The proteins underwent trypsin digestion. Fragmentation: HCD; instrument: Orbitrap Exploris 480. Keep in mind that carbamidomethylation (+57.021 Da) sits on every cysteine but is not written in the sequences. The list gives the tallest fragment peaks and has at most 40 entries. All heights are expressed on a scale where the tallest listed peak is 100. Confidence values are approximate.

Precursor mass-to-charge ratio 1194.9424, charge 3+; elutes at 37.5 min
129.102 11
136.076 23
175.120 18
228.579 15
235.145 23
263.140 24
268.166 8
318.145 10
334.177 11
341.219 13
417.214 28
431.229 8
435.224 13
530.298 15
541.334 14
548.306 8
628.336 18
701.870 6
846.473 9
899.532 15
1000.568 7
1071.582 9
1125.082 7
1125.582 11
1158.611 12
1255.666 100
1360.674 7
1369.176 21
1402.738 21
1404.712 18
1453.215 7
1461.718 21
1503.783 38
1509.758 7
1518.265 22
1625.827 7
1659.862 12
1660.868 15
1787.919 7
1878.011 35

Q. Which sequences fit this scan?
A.
#1 VYATILNAGTNTDGFKEQGVTFPSGDIQEQLIR (near certain, 99%)

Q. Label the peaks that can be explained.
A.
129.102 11 none
136.076 23 immonium Y
175.120 18 y1
228.579 15 none
235.145 23 a2
263.140 24 b2
268.166 8 none
318.145 10 none
334.177 11 b3
341.219 13 internal ILN
417.214 28 b4-H2O
431.229 8 none
435.224 13 b4
530.298 15 b5-H2O
541.334 14 none
548.306 8 b5
628.336 18 y11^2
701.870 6 y12^2
846.473 9 b8
899.532 15 y7
1000.568 7 none
1071.582 9 y9
1125.082 7 y20^2
1125.582 11 y20^2 13C
1158.611 12 y10
1255.666 100 y11
1360.674 7 y25-NH3^2
1369.176 21 y25^2
1402.738 21 y12
1404.712 18 none
1453.215 7 y27-NH3^2
1461.718 21 y27^2
1503.783 38 y13
1509.758 7 y28-NH3^2
1518.265 22 y28^2
1625.827 7 none
1659.862 12 y15
1660.868 15 y15 13C
1787.919 7 y16
1878.011 35 none

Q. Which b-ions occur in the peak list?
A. b2, b3, b4, b5 and b8.

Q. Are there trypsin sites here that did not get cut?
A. 1 missed, following K16.